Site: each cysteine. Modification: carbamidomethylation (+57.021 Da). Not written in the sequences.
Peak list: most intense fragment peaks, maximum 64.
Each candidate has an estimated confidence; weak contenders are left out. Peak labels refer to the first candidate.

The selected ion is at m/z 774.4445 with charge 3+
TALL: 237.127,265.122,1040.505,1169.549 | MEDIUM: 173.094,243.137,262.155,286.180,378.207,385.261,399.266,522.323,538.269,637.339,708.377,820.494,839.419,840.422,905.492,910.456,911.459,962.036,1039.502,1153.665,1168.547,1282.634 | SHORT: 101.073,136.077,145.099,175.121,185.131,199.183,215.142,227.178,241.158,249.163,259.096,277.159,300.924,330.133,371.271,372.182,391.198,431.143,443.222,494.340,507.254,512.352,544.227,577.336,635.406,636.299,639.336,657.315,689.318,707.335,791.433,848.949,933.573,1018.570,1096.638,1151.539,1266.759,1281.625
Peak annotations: y1 +R 175.121 | y3 +PL 385.261 | y4 +H 522.323 | y5 +I 635.406 | y7 +GQ 820.494 | y8 +L 933.573 | y9 +Y 1096.638 | y10 +G 1153.665 | y10^2 577.336 | y11 +I 1266.759 | y14^2 +GEE 791.433 | y15^2 +D 848.949 | y16^2 +L 905.492 | y17^2 +L 962.036 | y18^2 +I 1018.570 | b2 +TA 173.094 | b3 +L 286.180 | b4 +I 399.266 | b5 +L 512.352 | b5-H2O 494.340 | a2 145.099 | a4 371.271 | internal-EEI 372.182 | immonium Q 101.073 | immonium Y 136.077
Peptide: TALILLDGEEIGYLGQIHPLR
Assignment confidence: almost certain, 99%
Mods: none | Elemental formula: C106H173N27O31 | Precursor mass error: +14.0 ppm | Backbone bonds with an ion: 15 of 20 | Organism: Carnobacterium divergens
Likely interfering peptide: TYIEEAMAVFESR (2+), giving y2 262.155 | b2 265.122 | b3 378.207 | y3 391.198 | b4 507.254 | y4 538.269 | b5 636.299 | y5 637.339 | b6 707.335 | y6 708.377 | y7 839.419 | y8 910.456 | y9 1039.502 | y10 1168.547 | y11 1281.625

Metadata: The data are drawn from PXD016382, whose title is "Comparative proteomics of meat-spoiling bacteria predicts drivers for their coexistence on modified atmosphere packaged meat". Sample details: material: bacterial cells; medium: meat simulation medium; time: exponential growth phase. Protein cleavage by trypsin. Spectra from Q Exactive HF-X, fragmentation method HCD.